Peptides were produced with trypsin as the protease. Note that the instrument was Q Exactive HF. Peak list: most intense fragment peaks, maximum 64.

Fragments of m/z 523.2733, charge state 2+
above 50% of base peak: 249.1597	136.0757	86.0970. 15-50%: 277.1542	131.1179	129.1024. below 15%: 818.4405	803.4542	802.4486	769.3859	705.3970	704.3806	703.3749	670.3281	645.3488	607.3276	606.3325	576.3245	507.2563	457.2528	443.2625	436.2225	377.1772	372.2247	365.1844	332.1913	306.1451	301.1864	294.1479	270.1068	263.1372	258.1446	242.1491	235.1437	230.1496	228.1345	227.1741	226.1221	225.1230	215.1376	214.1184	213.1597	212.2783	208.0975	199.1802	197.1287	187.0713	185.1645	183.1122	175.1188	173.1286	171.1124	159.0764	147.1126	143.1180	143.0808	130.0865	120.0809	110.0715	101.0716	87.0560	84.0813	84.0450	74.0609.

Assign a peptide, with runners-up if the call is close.
- YLVYAAAM[+15.9949]K, 0.99

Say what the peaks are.
86.10 immonium L/I | 136.08 immonium Y | 249.16 a2 | 277.15 b2 | 129.10 y1-H2O | 147.11 y1 | 84.08 immonium K-NH3 | 705.40 y7-CH4SO | 294.15 y2 | 670.33 y6 | 443.26 y5-CH4SO | 130.09 y1-NH3 | 185.16 int LV-CO | 507.26 y5 | 769.39 y7 | 436.22 y4 | 306.15 int YAA | 365.18 y3 | 230.15 y2-CH4SO | 301.19 y3-CH4SO | 372.22 y4-CH4SO | 235.14 int VY-CO | 214.12 int AAA | 213.16 int LV | 143.08 int AA | 263.14 int VY

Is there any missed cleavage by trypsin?
None.

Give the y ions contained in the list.
y1, y2, y3, y4, y5, y6 and y7.